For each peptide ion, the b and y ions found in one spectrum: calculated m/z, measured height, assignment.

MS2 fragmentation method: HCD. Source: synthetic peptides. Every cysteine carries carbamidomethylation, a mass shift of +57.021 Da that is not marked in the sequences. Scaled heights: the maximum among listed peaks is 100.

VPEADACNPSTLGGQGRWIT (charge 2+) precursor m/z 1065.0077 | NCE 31
{197.128, 19} b2 / {326.171, 17} b3 / {397.208, 14} b4 / {512.235, 35} b5
{575.330, 4} y4 / {583.272, 22} b6 / {632.352, 28} y5 / {636.838, 2} y12++
{743.303, 18} b7 / {760.410, 6} y6 / {817.432, 19} y7 / {855.897, 9} b17++
{857.346, 45} b8 / {874.453, 83} y8 / {948.937, 15} b18++ / {954.399, 2} b9
{987.537, 29} y9 / {1005.479, 23} b19++ / {1015.473, 41} y19++ / {1041.431, 2} b10
{1088.585, 19} y10 / {1142.478, 2} b11 / {1175.617, 11} y11 / {1272.670, 100} y12
{1386.712, 32} y13 / {1546.743, 14} y14 / {1617.780, 8} y15 / {1732.807, 5} y16

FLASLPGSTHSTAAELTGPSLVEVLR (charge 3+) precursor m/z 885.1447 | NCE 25
{175.119, 6} y1 / {261.160, 48} b2 / {288.203, 3} y2 / {332.197, 14} b3
{419.229, 17} b4 / {456.779, 24} y8++ / {485.290, 8} y9++ / {516.314, 8} y4
{532.313, 22} b5 / {535.814, 9} y10++ / {592.356, 5} y11++ / {615.382, 10} y5
{635.825, 2} b13++ / {671.344, 5} b14++ / {728.466, 4} y6 / {735.865, 25} b15++
{792.407, 11} b16++ / {842.931, 9} b17++ / {871.441, 8} b18++ / {874.467, 4} b9
{912.551, 56} y8 / {969.573, 66} y9 / {1011.526, 4} b10 / {1061.561, 100} y21++
{1070.620, 45} y10 / {1118.103, 6} y22++ / {1161.619, 9} y23++ / {1183.704, 10} y11
{1197.137, 29} y24++ / {1312.747, 8} y12 / {1470.722, 6} b15

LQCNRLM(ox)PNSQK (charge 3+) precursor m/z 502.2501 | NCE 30
{147.113, 18} y1 / {242.150, 17} b2 / {275.171, 3} y2 / {336.666, 1} b5++
{362.203, 5} y3 / {402.181, 1} b3 / {466.726, 1} b7++ / {476.246, 1} y4
{552.285, 15} y9++ / {573.299, 26} y5 / {632.300, 100} y10++ / {672.325, 2} b5
{696.330, 36} y11++ / {932.444, 2} b7

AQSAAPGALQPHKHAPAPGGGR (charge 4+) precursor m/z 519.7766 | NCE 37
{175.119, 4} y1 / {200.103, 45} b2 / {222.122, 25} y5++ / {287.135, 9} b3
{289.162, 2} y3 / {306.167, 8} y7++ / {341.685, 2} y8++ / {346.183, 11} y4
{358.172, 2} b4 / {410.215, 8} y9++ / {429.209, 1} b5 / {443.236, 52} y5
{474.262, 8} y10++ / {498.608, 1} y15+++ / {514.273, 10} y6 / {517.615, 4} y16+++
{542.792, 8} y11++ / {549.966, 47} y17+++ / {573.645, 3} y18+++ / {591.318, 41} y12++
{597.324, 2} y19+++ / {611.326, 100} y7 / {655.347, 4} y13++ / {682.363, 33} y8
{711.889, 11} y14++ / {747.408, 7} y15++ / {767.405, 3} b9 / {775.919, 36} y16++
{819.422, 31} y9 / {824.445, 36} y17++ / {859.964, 4} y18++ / {947.517, 8} y10
{1084.576, 2} y11 / {1181.629, 13} y12

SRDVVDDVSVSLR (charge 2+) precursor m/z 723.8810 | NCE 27
{175.119, 32} y1 / {244.140, 13} b2 / {288.203, 3} y2 / {359.167, 22} b3
{375.235, 8} y3 / {557.304, 8} b5 / {561.336, 9} y5 / {660.404, 100} y6
{672.331, 97} b6 / {680.365, 3} y12++ / {775.431, 96} y7 / {787.358, 90} b7
{886.427, 10} b8 / {890.458, 24} y8 / {973.458, 10} b9 / {989.526, 19} y9
{1072.527, 16} b10 / {1088.595, 14} y10 / {1159.559, 9} b11 / {1203.622, 26} y11
{1272.643, 17} b12

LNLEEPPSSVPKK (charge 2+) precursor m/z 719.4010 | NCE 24
{147.113, 2} y1 / {228.134, 34} b2 / {341.218, 13} b3 / {372.261, 29} y3
{420.253, 1} y8++ / {470.261, 16} b4 / {471.329, 2} y4 / {484.774, 1} y9++
{599.304, 26} b5 / {605.838, 29} y11++ / {662.859, 14} y12++ / {696.356, 1} b6
{742.446, 5} y7 / {839.499, 100} y8 / {967.473, 1} b9 / {968.541, 28} y9
{1066.542, 12} b10 / {1097.584, 23} y10 / {1210.668, 13} y11

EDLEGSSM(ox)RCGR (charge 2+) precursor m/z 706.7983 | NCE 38
{175.119, 27} y1 / {232.140, 16} y2 / {245.077, 100} b2 / {358.161, 29} b3
{392.171, 38} y3 / {463.700, 24} y8++ / {487.203, 11} b4 / {511.216, 5} b9++
{528.221, 7} y9++ / {548.272, 8} y4 / {584.763, 60} y10++ / {642.277, 8} y11++